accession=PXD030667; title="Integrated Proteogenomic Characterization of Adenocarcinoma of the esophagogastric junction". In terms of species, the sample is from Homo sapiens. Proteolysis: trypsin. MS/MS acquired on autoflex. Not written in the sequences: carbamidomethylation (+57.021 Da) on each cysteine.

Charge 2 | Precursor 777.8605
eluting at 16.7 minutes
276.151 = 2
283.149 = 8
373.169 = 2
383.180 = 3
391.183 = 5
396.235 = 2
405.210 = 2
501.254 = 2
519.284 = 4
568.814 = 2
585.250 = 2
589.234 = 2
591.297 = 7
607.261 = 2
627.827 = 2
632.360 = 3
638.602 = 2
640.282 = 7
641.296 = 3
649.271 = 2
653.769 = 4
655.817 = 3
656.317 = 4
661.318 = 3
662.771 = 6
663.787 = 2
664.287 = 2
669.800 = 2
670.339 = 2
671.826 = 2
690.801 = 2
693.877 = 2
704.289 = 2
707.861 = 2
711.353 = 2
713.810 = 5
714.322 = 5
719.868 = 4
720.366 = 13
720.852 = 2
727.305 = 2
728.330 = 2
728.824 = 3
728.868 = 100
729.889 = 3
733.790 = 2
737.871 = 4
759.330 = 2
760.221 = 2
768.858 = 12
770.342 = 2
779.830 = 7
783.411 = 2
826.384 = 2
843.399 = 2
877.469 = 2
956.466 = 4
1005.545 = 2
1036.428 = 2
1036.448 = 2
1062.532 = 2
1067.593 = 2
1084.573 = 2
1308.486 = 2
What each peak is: no assignments
Putative IDs: unidentified